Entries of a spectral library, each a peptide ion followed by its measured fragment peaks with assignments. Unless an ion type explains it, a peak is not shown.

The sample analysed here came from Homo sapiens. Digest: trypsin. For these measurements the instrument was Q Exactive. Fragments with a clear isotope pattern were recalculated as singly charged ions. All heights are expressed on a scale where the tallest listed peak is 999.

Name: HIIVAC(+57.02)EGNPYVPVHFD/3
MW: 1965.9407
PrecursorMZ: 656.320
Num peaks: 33
223.155 558 a2
232.074 68 internal AC(+57.02)
233.128 483 internal PY-CO
237.134 97 internal VH
251.150 712 b2
257.139 166 internal HF-CO
261.123 467 internal PY
281.112 130 y2
285.134 346 internal HF
290.080 83 internal C(+57.02)E
334.187 469 internal PVH
346.223 468 b3-H2O
360.191 170 internal PYV
364.234 475 b3
418.172 906 y3
433.257 99 internal VPVH
463.302 533 b4
481.256 176 internal PVHF
506.345 73 a5
517.240 70 y4
534.339 584 b5
556.314 68 internal PYVPV
596.282 81 y5-H2O
614.293 999 y5
666.377 76 a6
693.372 115 internal PYVPVH
694.370 322 b6
713.361 298 y6
823.412 74 b7
876.425 95 y7
880.432 176 b8
973.477 202 y8
994.477 270 b9
Assignment confidence: very strong, 99%